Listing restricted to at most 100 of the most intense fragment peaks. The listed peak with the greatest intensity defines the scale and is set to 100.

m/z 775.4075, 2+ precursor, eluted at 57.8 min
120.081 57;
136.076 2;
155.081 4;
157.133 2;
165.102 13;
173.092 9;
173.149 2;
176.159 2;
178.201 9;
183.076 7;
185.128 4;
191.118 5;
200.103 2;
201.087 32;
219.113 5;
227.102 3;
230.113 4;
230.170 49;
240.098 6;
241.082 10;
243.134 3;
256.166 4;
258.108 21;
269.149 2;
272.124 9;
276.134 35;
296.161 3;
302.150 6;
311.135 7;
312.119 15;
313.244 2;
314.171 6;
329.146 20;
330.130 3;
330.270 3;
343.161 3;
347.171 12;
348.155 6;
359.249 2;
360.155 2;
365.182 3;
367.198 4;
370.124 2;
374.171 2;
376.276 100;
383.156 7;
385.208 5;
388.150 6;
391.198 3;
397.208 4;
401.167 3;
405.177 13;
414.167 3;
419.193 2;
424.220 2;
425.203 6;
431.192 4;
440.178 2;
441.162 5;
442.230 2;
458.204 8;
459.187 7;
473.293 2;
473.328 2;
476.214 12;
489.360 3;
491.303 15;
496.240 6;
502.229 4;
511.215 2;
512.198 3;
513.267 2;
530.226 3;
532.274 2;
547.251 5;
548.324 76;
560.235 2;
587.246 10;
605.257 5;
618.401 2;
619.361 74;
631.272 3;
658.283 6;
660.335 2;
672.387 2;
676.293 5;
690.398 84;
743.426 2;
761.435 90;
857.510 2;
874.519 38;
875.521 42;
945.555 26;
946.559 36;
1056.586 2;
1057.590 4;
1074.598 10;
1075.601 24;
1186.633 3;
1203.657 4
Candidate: EAFQEALAAAGDK[TMT6plex] (99%)
Molecular formula: C65[13C]4H109N16[15N]O23 | Calculated mass: 1548.7987 Da | Precursor mass error: +1.1 ppm | Share of listed intensity explained: 74% | Bond coverage: 11 of 12 | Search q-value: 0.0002 | From protein: Thioredoxin (Txn, P10639) | Location: 9-21 | Order taken from the database: E1-A2
Peak assignments:
376.276: y1 +K[TMT6plex]
491.303: y2 +D
548.324: y3 +G
619.361: y4 +A
690.398: y5 +A
761.435: y6 +A
874.519: y7 +L
945.555: y8 +A
1074.598: y9 +E
201.087: b2 +EA
348.155: b3 +F
476.214: b4 +Q
605.257: b5 +E
676.293: b6 +A
359.249: y1-NH3
473.293: y2-H2O
672.387: y5-H2O
743.426: y6-H2O
1056.586: y9-H2O
183.076: b2-H2O
458.204: b4-H2O
459.187: b4-NH3
587.246: b5-H2O
658.283: b6-H2O
173.092: a2
157.133: int AL-CO
185.128: int AL
191.118: int AF-CO
200.103: int AAG
219.113: int AF
230.113: int QE-CO
240.098: int QE-H2O
256.166: int ALA
258.108: int QE
276.134: int FQ
296.161: int EAL-H2O
311.135: int QEA-H2O
314.171: int EAL
329.146: int QEA
347.171: int AFQ
385.208: int EALA
405.177: int FQE
442.230: int QEAL
120.081: imm F
230.170: tag ion

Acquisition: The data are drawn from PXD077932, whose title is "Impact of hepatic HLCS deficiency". The sample was taken from Mus musculus. Experimental condition: run type: fraction series; material: liver; genotype: Hlcs floxed; time: 24 h fasted; tmt mix: eGFP-injected control and iCre-injected Hlcs liver knockout; fraction: 23. The proteins had been digested by trypsin. MS instrument: Orbitrap Fusion Lumos | fragmentation: HCD.